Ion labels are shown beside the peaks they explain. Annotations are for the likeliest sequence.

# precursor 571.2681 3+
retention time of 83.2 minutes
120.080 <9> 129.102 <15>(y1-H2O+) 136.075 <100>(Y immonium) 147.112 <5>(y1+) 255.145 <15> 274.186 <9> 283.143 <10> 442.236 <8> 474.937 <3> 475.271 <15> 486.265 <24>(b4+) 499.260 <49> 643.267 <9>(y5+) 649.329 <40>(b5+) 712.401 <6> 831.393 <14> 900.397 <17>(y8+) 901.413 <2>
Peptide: RIDTYYGSLDEHDK, fairly confident
Mods: none
Mass error: -1.4 ppm
Bonds covered: 5 of 13
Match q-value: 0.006
From protein: Histidine-specific outer membrane porin D (opdC, Q88PP9)
Measured neutral mass: 1710.782 Da
Order not shown by the fragments: R1-T4, G7-L9, D10-D13

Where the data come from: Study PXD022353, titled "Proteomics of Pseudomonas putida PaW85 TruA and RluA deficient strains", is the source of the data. Sample: Pseudomonas putida KT2440. Enzyme: trypsin. Run on LTQ Orbitrap XL.